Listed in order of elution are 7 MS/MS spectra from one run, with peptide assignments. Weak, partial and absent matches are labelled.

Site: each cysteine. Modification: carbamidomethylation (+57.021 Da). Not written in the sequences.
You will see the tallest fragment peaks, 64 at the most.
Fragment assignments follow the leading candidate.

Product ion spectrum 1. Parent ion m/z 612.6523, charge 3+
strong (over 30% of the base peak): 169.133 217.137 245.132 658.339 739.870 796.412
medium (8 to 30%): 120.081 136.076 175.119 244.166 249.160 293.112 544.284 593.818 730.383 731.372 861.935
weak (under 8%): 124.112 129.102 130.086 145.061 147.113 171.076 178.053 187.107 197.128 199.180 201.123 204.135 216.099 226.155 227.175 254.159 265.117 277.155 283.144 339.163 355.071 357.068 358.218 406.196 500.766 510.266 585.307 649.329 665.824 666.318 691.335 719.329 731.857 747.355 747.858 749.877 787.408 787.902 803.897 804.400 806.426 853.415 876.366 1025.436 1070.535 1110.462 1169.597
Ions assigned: 175.119 -> y1 +R, 500.766 -> y9(2+), 544.284 -> y10(2+) +S, 593.818 -> y11(2+) +V, 658.339 -> y12(2+) +E, 739.870 -> y13(2+) +Y, 796.412 -> y14(2+) +I, 861.935 -> y15(2+) +M, 245.132 -> b2 +LM, 358.218 -> b3 +I, 1070.535 -> y10-NH3, 1169.597 -> y11-NH3, 585.307 -> y11-NH3(2+), 649.329 -> y12-H2O(2+), 787.408 -> y14-H2O(2+), 787.902 -> y14-NH3(2+), 853.415 -> y15-NH3(2+), 731.372 -> b6-H2O, 217.137 -> a2, 145.061 -> SG internal, 187.107 -> VS internal, 249.160 -> IY-CO internal, 265.117 -> YE-CO internal, 277.155 -> IY internal, 293.112 -> YE internal, 406.196 -> IYE internal, 136.076 -> imm Y
ID: LMIYEVSNR(me)PSGVSNR, probability 0.40; alternatively LMIYEVSNRPSGVSNR(me), probability 0.10
Same sequence; the site is what is uncertain.

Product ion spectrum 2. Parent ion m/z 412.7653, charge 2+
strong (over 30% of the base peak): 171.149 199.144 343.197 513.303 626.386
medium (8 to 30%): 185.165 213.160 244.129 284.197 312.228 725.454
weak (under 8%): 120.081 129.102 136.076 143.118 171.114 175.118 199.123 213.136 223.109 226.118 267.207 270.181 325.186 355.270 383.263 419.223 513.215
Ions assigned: 244.129 -> y2 +D(-h2o)K, 343.197 -> y3 +V, 513.303 -> y5 +VA, 626.386 -> y6 +L, 725.454 -> y7 +V, 199.144 -> b2 +VV, 312.228 -> b3 +L, 129.102 -> y1-H2O, 226.118 -> y2-H2O, 325.186 -> y3-H2O, 171.149 -> a2, 143.118 -> VA-CO internal, 171.114 -> VA internal, 185.165 -> VL-CO internal, 213.160 -> VL internal, 270.181 -> VAV internal, 284.197 -> LVA internal, 383.263 -> VLVA internal
ID: VVLVAVD(-h2o)K, probability 0.85
Cleavages seen: 5 of 7

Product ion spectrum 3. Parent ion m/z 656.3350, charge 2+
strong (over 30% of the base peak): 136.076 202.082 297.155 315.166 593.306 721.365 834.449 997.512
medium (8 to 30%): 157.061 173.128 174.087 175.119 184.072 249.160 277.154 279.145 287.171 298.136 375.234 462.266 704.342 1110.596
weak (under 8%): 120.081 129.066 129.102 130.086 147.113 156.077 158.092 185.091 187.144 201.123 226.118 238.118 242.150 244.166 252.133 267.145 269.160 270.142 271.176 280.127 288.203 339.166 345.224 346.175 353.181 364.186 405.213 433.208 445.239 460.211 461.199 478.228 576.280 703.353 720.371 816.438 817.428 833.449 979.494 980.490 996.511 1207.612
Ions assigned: 147.113 -> y1 +K, 462.266 -> y4 +N(deam)SL, 593.306 -> y5 +M, 297.155 -> y5(2+), 721.365 -> y6 +Q, 834.449 -> y7 +L, 997.512 -> y8 +Y, 1110.596 -> y9 +L, 202.082 -> b2 +NS, 315.166 -> b3 +L, 478.228 -> b4 +Y, 129.102 -> y1-H2O, 130.086 -> y1-NH3, 445.239 -> y4-NH3, 576.280 -> y5-NH3, 703.353 -> y6-H2O, 704.342 -> y6-NH3, 816.438 -> y7-H2O, 817.428 -> y7-NH3, 979.494 -> y8-H2O, 980.490 -> y8-NH3, 184.072 -> b2-H2O, 298.136 -> b3-NH3, 460.211 -> b4-H2O, 461.199 -> b4-NH3, 174.087 -> a2, 287.171 -> a3, 173.128 -> SL-CO internal, 201.123 -> SL internal, 136.076 -> imm Y
ID: NSLYLQMN(deam)SLK, probability 0.90
Cleavages seen: 7 of 10

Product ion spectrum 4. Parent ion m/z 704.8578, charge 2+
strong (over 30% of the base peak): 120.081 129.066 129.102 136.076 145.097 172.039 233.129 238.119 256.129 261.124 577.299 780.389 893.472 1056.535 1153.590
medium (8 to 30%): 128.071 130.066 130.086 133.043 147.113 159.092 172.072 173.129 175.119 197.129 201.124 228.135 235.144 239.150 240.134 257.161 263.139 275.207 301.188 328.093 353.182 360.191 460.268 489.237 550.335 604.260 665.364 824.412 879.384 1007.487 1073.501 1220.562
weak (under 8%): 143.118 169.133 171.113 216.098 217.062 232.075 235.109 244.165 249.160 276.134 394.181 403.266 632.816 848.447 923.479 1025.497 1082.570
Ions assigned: 147.113 -> y1 +K, 275.207 -> y2 +K, 403.266 -> y3 +Q, 550.335 -> y4 +F, 665.364 -> y5 +D, 780.389 -> y6 +D, 893.472 -> y7 +L, 1056.535 -> y8 +Y, 1153.590 -> y9 +P, 577.299 -> y9(2+), 128.071 -> b1 +(fo)-V, 256.129 -> b2 +Q, 353.182 -> b3 +P, 129.102 -> y1-H2O, 130.086 -> y1-NH3, 632.816 -> y10-NH3(2+), 238.119 -> b2-H2O, 228.135 -> a2, 233.129 -> PY-CO internal, 257.161 -> QK internal, 261.124 -> PY internal, 276.134 -> FQ internal, 489.237 -> PYLD internal, 604.260 -> PYLDD internal, 120.081 -> imm F, 136.076 -> imm Y
ID: (fo)-VQPYLDDFQKK, probability 0.85
Cleavages seen: 10 of 10

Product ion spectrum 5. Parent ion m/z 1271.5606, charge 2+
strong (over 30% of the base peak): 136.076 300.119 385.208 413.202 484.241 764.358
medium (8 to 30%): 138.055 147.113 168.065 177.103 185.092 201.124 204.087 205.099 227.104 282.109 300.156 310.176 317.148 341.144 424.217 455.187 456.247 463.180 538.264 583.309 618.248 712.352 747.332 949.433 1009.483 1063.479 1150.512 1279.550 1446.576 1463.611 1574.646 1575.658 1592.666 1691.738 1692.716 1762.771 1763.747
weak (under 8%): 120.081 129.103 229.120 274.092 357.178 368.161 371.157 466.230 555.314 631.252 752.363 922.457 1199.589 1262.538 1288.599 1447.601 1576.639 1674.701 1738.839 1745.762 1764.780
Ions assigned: 147.113 -> y1 +K, 310.176 -> y2 +Y, 424.217 -> y3 +N, 538.264 -> y4 +N, 764.358 -> y6 +PE, 949.433 -> y8 +GQ, 1063.479 -> y9 +N, 1150.512 -> y10 +S, 1279.550 -> y11 +E, 205.099 -> b2 +GF, 368.161 -> b3 +Y, 129.103 -> y1-H2O, 747.332 -> y6-NH3, 1762.771 -> y15-H2O, 1763.747 -> y15-NH3, 631.252 -> b6-H2O, 177.103 -> a2, 185.092 -> PS internal, 201.124 -> IS internal, 227.104 -> PE internal, 229.120 -> VE internal, 282.109 -> PSD(-h2o) internal, 341.144 -> PEN internal, 455.187 -> PENN internal, 618.248 -> PENNY internal, 120.081 -> imm F, 136.076 -> imm Y
ID: GFYPSD(-h2o)ISVEWESNGQPENNYK, probability 0.40; alternatively GFYPS(-h2o)DISVEWESNGQPENNYK, probability 0.15; alternatively GFYPSDIS(-h2o)VEWESNGQPENNYK, probability 0.15; alternatively GFYPSDISVE(-h2o)WESNGQPENNYK, probability 0.15
Same sequence; the site is what is uncertain.

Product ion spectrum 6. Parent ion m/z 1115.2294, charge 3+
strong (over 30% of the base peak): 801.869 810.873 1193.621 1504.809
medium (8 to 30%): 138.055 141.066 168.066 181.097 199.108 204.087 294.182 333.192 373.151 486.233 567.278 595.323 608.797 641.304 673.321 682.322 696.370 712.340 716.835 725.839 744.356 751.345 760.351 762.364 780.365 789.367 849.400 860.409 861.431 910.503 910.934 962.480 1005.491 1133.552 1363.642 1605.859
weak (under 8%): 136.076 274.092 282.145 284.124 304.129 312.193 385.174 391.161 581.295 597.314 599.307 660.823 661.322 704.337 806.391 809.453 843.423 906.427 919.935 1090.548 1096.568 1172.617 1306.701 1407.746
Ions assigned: 294.182 -> y2 +FK, 1090.548 -> y19(2+), 581.295 -> b10(2+), 1005.491 -> b18(2+), 608.797 -> y10-H2O(2+), 860.409 -> y14-H2O(2+), 673.321 -> b13-NH3(2+), 136.076 -> imm Y
ID: IKDALTEFNEGGSLKQYDPHEPISYDVFK isolated at M+3, probability 0.40

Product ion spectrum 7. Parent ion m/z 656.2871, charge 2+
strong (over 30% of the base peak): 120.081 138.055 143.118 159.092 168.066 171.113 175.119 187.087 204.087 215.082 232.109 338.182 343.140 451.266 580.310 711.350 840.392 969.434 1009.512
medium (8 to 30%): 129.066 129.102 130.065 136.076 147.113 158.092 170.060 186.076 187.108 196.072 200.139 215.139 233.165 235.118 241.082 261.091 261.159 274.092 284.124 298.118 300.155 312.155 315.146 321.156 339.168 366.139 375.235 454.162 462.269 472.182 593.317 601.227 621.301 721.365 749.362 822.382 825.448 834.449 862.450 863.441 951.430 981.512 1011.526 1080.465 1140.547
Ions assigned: 175.119 -> y1 +R, 338.182 -> y2 +Y, 451.266 -> y3 +L, 580.310 -> y4 +E, 711.350 -> y5 +M, 840.392 -> y6 +E, 969.434 -> y7 +E, 215.082 -> b1 +(fo)-W, 343.140 -> b2 +Q, 472.182 -> b3 +E, 601.227 -> b4 +E, 158.092 -> y1-NH3, 321.156 -> y2-NH3, 822.382 -> y6-H2O, 951.430 -> y7-H2O, 1080.465 -> y8-NH3, 187.087 -> a1, 315.146 -> a2, 261.091 -> EM internal, 136.076 -> imm Y, 159.092 -> imm W
ID: (fo)-WQEEMELYR, probability 0.90
Cleavages seen: 8 of 8

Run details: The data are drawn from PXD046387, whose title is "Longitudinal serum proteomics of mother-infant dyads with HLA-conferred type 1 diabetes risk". Sample origin: Homo sapiens. Proteolysis was carried out with trypsin. Tandem mass spectra were obtained on Q Exactive HF by means of HCD fragmentation.